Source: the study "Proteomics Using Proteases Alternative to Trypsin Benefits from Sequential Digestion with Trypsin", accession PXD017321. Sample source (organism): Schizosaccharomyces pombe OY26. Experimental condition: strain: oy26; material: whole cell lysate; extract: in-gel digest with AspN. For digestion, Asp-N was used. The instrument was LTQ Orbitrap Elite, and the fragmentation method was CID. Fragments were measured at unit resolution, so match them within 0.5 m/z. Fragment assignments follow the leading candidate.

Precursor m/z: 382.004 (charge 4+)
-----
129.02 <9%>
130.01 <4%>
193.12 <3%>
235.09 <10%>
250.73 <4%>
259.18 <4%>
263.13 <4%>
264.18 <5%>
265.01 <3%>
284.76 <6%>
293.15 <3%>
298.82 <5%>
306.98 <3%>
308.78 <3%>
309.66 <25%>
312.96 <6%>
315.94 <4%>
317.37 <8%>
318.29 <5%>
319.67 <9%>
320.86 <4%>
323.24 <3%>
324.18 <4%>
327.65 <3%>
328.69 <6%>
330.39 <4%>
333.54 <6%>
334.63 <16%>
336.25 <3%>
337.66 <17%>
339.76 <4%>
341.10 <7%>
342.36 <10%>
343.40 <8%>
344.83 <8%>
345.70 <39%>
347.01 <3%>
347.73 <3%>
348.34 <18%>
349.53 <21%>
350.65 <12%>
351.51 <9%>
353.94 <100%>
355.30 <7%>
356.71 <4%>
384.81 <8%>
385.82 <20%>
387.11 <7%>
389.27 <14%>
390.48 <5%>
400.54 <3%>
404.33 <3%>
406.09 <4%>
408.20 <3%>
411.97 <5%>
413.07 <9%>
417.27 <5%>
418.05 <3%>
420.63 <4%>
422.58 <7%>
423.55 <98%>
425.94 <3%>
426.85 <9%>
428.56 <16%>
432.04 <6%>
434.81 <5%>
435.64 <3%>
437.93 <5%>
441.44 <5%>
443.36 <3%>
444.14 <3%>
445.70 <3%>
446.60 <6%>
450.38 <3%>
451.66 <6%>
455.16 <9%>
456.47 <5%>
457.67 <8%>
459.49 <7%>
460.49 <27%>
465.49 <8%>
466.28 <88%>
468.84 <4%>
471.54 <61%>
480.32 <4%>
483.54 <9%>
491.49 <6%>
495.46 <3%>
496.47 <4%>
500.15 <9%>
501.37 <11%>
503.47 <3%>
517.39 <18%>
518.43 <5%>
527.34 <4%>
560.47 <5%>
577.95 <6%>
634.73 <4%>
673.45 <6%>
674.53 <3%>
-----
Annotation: 389.27 -> y(3) +RTL, 517.39 -> y(4) +K, 673.45 -> y(6) +GV, 337.66 -> y(6)^2, 500.15 -> y(9)^2 +ILV, 385.82 -> y(10)^3 +R, 423.55 -> y(11)^3 +I, 466.28 -> y(12)^3 +K, 527.34 -> b(4), 426.85 -> b(7)^2 +ILV, 455.16 -> b(8)^2 +G, 465.49 -> b(12)^3, 518.43 -> y(4) iso1, 674.53 -> y(6) iso1
Sequence: [Acetyl]-SKIRILVGVKRTL
Match probability: 99%
Modified residues: acetylation on the N-terminus; Elemental formula: C69H129N21O17; Calculated mass: 1523.9875 Da; Bond coverage: 9 of 12; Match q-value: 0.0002; Species: Schizosaccharomyces pombe; Measured neutral mass: 1523.987 Da